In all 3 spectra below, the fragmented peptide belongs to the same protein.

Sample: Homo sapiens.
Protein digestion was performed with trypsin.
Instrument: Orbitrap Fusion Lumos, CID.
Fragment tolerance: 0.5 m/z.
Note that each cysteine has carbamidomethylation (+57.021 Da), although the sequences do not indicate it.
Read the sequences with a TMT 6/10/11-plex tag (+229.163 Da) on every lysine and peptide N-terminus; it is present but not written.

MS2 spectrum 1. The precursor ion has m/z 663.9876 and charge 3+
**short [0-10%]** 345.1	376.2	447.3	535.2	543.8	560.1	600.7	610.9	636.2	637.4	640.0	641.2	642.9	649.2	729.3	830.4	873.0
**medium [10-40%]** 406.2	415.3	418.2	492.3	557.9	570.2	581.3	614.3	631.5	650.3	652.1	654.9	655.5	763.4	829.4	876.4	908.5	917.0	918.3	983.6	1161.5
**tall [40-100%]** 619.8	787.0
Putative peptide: CHSSQPGMLLDSWSR [very high, 99%]
Peak identities:
415.3	b5^2
492.3	b7^2
535.2	y4
557.9	b8^2
581.3	y10^2
614.3	b3
636.2	y11-18^2
650.3	y5
763.4	y6
829.4	b5
830.4	b5 13C
876.4	y7
908.5	b14^2 or b6-18
1161.5	y10

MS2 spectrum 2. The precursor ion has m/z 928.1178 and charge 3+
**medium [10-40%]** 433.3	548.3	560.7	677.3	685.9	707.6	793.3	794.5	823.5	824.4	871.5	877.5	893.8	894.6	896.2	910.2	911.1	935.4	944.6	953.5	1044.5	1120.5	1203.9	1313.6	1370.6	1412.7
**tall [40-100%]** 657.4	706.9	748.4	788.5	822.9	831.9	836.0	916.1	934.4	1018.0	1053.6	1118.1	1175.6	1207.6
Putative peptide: HCLALSSEGEVYSWGEAEDGK [very high, 99%]
Peak identities:
433.3	y2
548.3	y3
560.7	y8^2
657.4	b10^2
677.3	y4
685.9	y10^2
706.9	b11^2
748.4	y5
788.5	b12^2
822.9	b13-18^2
824.4	b5
831.9	b13^2
877.5	y6
916.1	b14-18^2
934.4	y7
935.4	y7 13C
944.6	b15-18^2
953.5	b15^2
1018.0	b16^2
1044.5	b17-18^2
1053.6	b17^2
1118.1	b18^2
1120.5	y8
1175.6	b19^2
1203.9	b20^2
1207.6	y9
1313.6	b10
1370.6	y10
1412.7	b11

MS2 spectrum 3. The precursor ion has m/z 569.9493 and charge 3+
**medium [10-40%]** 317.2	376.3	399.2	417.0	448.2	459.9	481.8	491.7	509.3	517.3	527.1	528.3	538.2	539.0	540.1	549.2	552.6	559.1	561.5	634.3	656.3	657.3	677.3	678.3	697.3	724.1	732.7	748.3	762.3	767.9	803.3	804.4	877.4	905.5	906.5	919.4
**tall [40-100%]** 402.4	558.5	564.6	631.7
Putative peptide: ISSCLDFEQHSR [very high, 99%]
Peak identities:
399.2	y3
402.4	y6^2
459.9	y7^2
517.3	b3
527.1	y4
528.3	y4 13C
656.3	y5
677.3	b4
724.1	b10^2
803.3	y6
905.5	b6

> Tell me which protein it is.
E3 ubiquitin-protein ligase HERC2 (HERC2, O95714).